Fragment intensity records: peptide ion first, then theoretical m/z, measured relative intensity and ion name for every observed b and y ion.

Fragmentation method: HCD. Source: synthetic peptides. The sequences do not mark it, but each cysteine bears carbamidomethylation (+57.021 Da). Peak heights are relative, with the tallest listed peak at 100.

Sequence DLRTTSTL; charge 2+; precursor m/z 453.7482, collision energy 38
132.102 : 100 [y1]
229.118 : 10 [b2]
233.150 : 29 [y2]
243.637 : 1 [b4 2+]
385.219 : 27 [b3]
388.201 : 2 [b7 2+]
486.267 : 13 [b4]
587.315 : 25 [b5]
674.347 : 31 [b6]
678.378 : 10 [y6]
775.394 : 13 [b7]

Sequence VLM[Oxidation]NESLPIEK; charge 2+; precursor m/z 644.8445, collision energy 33
147.113 : 52 [y1]
213.160 : 29 [b2]
276.155 : 26 [y2]
360.195 : 13 [b3]
389.239 : 8 [y3]
486.292 : 100 [y4]
538.768 : 15 [y9 2+]
595.310 : 16 [y10 2+]
599.376 : 10 [y5]
603.281 : 5 [b5]
686.408 : 55 [y6]
803.397 : 7 [b7]
815.451 : 14 [y7]
929.494 : 37 [y8]
1076.529 : 21 [y9]

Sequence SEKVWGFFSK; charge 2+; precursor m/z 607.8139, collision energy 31
147.113 : 10 [y1]
217.082 : 11 [b2]
234.145 : 20 [y2]
345.177 : 13 [b3]
381.213 : 17 [y3]
444.245 : 40 [b4]
499.777 : 36 [y8 2+]
528.282 : 7 [y4]
564.298 : 1 [y9 2+]
585.303 : 38 [y5]
630.325 : 6 [b5]
687.346 : 2 [b6]
771.382 : 100 [y6]
834.414 : 7 [b7]
870.451 : 61 [y7]
981.483 : 5 [b8]
998.546 : 21 [y8]
1068.515 : 2 [b9]

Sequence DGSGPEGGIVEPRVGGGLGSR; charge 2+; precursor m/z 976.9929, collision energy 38
173.056 : 2 [b2]
175.119 : 14 [y1]
260.088 : 2 [b3]
262.151 : 2 [y2]
317.109 : 2 [b4]
319.172 : 2 [y3]
414.162 : 1 [b5]
432.257 : 2 [y4]
478.275 : 68 [y10 2+]
489.278 : 3 [y5]
542.797 : 2 [y11 2+]
543.205 : 2 [b6]
546.299 : 3 [y6]
592.331 : 3 [y12 2+]
600.226 : 1 [b7]
603.321 : 11 [y7]
648.873 : 2 [y13 2+]
657.247 : 4 [b8]
677.383 : 4 [y14 2+]
702.389 : 10 [y8]
705.894 : 34 [y15 2+]
770.332 : 3 [b9]
818.942 : 6 [y17 2+]
847.453 : 7 [y18 2+]
869.400 : 1 [b10]
890.969 : 3 [y19 2+]
919.479 : 100 [y20 2+]
955.543 : 19 [y10]
998.443 : 2 [b11]
1084.586 : 1 [y11]
1183.654 : 1 [y12]
1251.596 : 1 [b13]
1407.686 : 1 [b15]

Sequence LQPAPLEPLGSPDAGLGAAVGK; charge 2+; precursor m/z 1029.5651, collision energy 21
147.113 : 1 [y1]
204.134 : 7 [y2]
242.150 : 10 [b2]
303.203 : 4 [y3]
339.203 : 2 [b3]
374.240 : 4 [y4]
410.240 : 12 [b4]
502.298 : 4 [y6]
615.382 : 1 [y7]
620.377 : 4 [b6]
655.359 : 4 [y15 2+]
672.404 : 1 [y8]
719.880 : 2 [y16 2+]
743.441 : 3 [y9]
749.419 : 17 [b7]
824.949 : 29 [y18 2+]
846.472 : 1 [b8]
860.467 : 1 [y19 2+]
908.994 : 100 [y20 2+]
955.521 : 13 [y11]
959.556 : 2 [b9]
1016.578 : 1 [b10]
1042.553 : 4 [y12]
1099.574 : 7 [y13]
1103.609 : 4 [b11]
1212.658 : 1 [y14]
1309.711 : 38 [y15]
1386.726 : 1 [b14]
1438.754 : 7 [y16]
1556.832 : 1 [b16]
1648.891 : 12 [y18]
1816.980 : 2 [y20]

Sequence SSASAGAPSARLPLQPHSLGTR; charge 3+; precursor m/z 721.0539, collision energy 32
175.071 : 7 [b2]
175.119 : 6 [y1]
246.108 : 7 [b3]
333.140 : 5 [b4]
384.212 : 4 [y7 2+]
533.304 : 4 [y5]
766.936 : 4 [y14 2+]
767.416 : 18 [y7]
815.463 : 100 [y15 2+]
850.981 : 16 [y16 2+]
879.492 : 72 [y17 2+]
915.011 : 36 [y18 2+]
958.527 : 26 [y19 2+]
994.045 : 11 [y20 2+]
1105.611 : 4 [y10]

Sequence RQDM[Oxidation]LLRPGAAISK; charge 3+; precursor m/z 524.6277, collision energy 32
147.113 : 43 [y1]
234.145 : 60 [y2]
274.118 : 2 [b4 2+]
285.167 : 2 [b2]
322.192 : 4 [y7 2+]
330.660 : 1 [b5 2+]
347.229 : 4 [y3]
400.194 : 23 [b3]
418.266 : 1 [y4]
465.253 : 10 [b7 2+]
542.290 : 4 [b9 2+]
546.325 : 4 [y6]
547.229 : 4 [b4]
577.809 : 15 [b10 2+]
586.845 : 7 [y11 2+]
613.327 : 100 [b11 2+]
643.377 : 12 [y7]
660.313 : 6 [b5]
669.869 : 64 [b12 2+]
708.387 : 3 [y13 2+]
713.385 : 43 [b13 2+]
773.397 : 1 [b6]

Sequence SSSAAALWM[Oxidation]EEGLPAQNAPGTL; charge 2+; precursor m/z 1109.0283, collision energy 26
233.150 : 6 [y2]
290.171 : 2 [y3]
387.224 : 100 [y4]
404.178 : 3 [b5]
458.261 : 15 [y5]
475.215 : 8 [b6]
572.304 : 3 [y6]
588.299 : 7 [b7]
700.362 : 5 [y7]
774.378 : 5 [b8]
868.452 : 54 [y9]
921.413 : 4 [b9]
981.536 : 2 [y10]
1038.558 : 5 [y11]
1050.456 : 4 [b10]
1179.499 : 5 [b11]
1236.520 : 7 [b12]
1349.604 : 19 [b13]
1443.678 : 3 [y14]
1629.758 : 4 [y15]
1830.833 : 9 [b18]

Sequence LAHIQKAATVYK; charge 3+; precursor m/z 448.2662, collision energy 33
147.113 : 73 [y1]
185.128 : 28 [b2]
282.169 : 3 [b5 2+]
310.176 : 97 [y2]
322.187 : 100 [b3]
346.216 : 8 [b6 2+]
381.735 : 17 [b7 2+]
390.734 : 8 [y7 2+]
409.245 : 22 [y3]
417.253 : 6 [b8 2+]
435.271 : 26 [b4]
454.764 : 4 [y8 2+]
467.777 : 4 [b9 2+]
510.292 : 40 [y4]
511.306 : 35 [y9 2+]
517.311 : 6 [b10 2+]
563.330 : 32 [b5]
579.835 : 80 [y10 2+]
581.329 : 77 [y5]
615.354 : 63 [y11 2+]
652.366 : 59 [y6]
691.425 : 9 [b6]
762.462 : 7 [b7]
780.461 : 23 [y7]
833.499 : 3 [b8]
908.520 : 20 [y8]
1021.604 : 15 [y9]

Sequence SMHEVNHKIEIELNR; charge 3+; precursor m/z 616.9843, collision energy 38
175.119 : 41 [y1]
289.162 : 5 [y2]
356.139 : 26 [b3]
402.246 : 20 [y3]
482.227 : 8 [b8 2+]
485.181 : 14 [b4]
507.801 : 5 [y8 2+]
531.289 : 22 [y4]
576.330 : 7 [y9 2+]
584.250 : 6 [b5]
644.373 : 43 [y5]
698.293 : 10 [b6]
747.407 : 11 [y12 2+]
773.415 : 85 [y6]
815.937 : 8 [y13 2+]
835.352 : 7 [b7]
886.499 : 100 [y7]
1014.594 : 27 [y8]

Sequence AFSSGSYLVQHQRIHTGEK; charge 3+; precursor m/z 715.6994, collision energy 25
147.113 : 3 [y1]
219.113 : 17 [b2]
306.145 : 4 [b3]
666.860 : 6 [y11 2+]
723.402 : 3 [y12 2+]
804.934 : 9 [y13 2+]
848.450 : 9 [y14 2+]
876.961 : 24 [y15 2+]
920.477 : 31 [y16 2+]
963.993 : 100 [y17 2+]
968.527 : 3 [y8]
1037.527 : 3 [y18 2+]

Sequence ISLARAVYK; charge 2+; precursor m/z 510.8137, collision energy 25
147.113 : 86 [y1]
201.123 : 45 [b2]
306.695 : 2 [b6 2+]
310.176 : 88 [y2]
314.207 : 4 [b3]
354.214 : 2 [y6 2+]
356.229 : 9 [b7 2+]
385.245 : 2 [b4]
409.245 : 4 [y3]
410.756 : 44 [y7 2+]
437.761 : 5 [b8 2+]
454.272 : 100 [y8 2+]
480.282 : 6 [y4]
541.346 : 7 [b5]
612.383 : 7 [b6]
636.383 : 9 [y5]
707.420 : 23 [y6]
711.451 : 82 [b7]
820.504 : 41 [y7]
874.515 : 79 [b8]
907.536 : 52 [y8]

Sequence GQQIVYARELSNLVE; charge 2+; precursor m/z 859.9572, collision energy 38
148.060 : 20 [y1]
186.087 : 73 [b2]
247.129 : 27 [y2]
314.146 : 100 [b3]
360.213 : 1 [y3]
427.230 : 24 [b4]
474.256 : 1 [y4]
523.275 : 1 [b9 2+]
526.298 : 8 [b5]
561.288 : 1 [y5]
597.312 : 1 [y10 2+]
689.362 : 2 [b6]
760.399 : 2 [b7]
767.417 : 1 [y13 2+]
916.500 : 8 [b8]
959.516 : 8 [y8]
1030.553 : 13 [y9]
1045.542 : 13 [b9]
1158.627 : 9 [b10]
1193.616 : 31 [y10]
1245.659 : 8 [b11]
1292.684 : 31 [y11]
1359.702 : 28 [b12]
1405.769 : 13 [y12]
1472.786 : 4 [b13]
1533.827 : 5 [y13]